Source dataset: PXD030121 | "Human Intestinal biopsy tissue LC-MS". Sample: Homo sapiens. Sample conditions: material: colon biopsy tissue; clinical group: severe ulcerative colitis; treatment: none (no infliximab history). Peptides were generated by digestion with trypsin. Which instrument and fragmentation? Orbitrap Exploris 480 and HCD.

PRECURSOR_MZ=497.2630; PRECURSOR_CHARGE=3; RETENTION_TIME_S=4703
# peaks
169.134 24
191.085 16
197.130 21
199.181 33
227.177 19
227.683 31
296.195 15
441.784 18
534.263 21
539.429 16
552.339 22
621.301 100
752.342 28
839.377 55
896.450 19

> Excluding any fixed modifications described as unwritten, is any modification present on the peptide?
The answer is no.

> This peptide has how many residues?
Peptide length = 13 residues.

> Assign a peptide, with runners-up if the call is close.
LLEPVVSMSDMLR
Assignment confidence: near certain, 99%

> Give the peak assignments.
y4+ = 534.263; y5+ = 621.301; y6+ = 752.342; y7+ = 839.377; b2+ = 227.177; b5+ = 552.339; a2+ = 199.181; int PV-CO = 169.134; int PV = 197.130; int PVV = 296.195